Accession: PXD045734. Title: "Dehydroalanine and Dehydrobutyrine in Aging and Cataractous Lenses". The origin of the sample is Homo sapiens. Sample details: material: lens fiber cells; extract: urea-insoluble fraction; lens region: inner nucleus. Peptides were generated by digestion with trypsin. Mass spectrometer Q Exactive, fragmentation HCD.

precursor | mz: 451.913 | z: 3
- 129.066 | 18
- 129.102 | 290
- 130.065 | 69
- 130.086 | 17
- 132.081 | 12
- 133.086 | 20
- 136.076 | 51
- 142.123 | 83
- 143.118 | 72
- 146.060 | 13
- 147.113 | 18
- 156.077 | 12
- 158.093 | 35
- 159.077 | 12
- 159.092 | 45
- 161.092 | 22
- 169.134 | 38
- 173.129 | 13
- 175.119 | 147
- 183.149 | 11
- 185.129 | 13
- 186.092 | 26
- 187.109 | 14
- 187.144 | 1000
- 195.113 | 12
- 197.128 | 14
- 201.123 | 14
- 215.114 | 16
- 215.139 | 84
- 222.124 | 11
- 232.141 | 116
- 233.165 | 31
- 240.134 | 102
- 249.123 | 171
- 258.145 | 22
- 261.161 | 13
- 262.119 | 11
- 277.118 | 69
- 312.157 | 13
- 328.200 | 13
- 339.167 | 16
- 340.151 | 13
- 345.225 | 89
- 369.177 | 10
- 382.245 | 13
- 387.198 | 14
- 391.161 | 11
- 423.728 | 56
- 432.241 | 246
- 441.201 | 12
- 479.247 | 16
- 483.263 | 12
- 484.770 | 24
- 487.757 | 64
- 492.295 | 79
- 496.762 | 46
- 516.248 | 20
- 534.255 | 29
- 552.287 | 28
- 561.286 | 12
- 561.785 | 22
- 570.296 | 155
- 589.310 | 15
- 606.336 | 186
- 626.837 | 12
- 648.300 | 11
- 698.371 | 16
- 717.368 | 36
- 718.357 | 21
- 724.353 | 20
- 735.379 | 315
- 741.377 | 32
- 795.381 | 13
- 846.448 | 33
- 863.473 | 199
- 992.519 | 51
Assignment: TIFEKENFIGR
Est. probability: 99%
Other possibilities: none
Mods: none
Formula: C62H96N16O18
Share of listed intensity explained: 74%
Backbone bonds with an ion: 10 of 10
Species: Homo sapiens
Precursor neutral mass: 1352.717 Da
Peptide ends: one end was not made by the enzyme
Residues whose order the peaks leave open: none
Ion assignments: {"158.093": "y1-NH3", "175.119": "y1", "187.144": "a2", "197.128": "b2-H2O", "215.114": "y2-NH3", "215.139": "b2", "232.141": "y2", "233.165": "int. IF-CO", "240.134": "int. EK-H2O", "249.123": "int. FE-CO", "258.145": "int. EK", "261.161": "int. IF", "262.119": "int. NF", "277.118": "int. FE", "328.200": "y3-NH3", "345.225": "y3", "391.161": "int. ENF", "423.728": "y7-NH3^2", "432.241": "y7^2", "487.757": "y8-H2O^2", "492.295": "y4", "496.762": "y8^2", "534.255": "int. FEKE", "561.286": "y9-H2O^2", "570.296": "y9^2", "589.310": "y5-NH3", "606.336": "y5", "626.837": "y10^2", "717.368": "y6-H2O", "718.357": "y6-NH3", "735.379": "y6", "846.448": "y7-NH3", "863.473": "y7", "992.519": "y8"}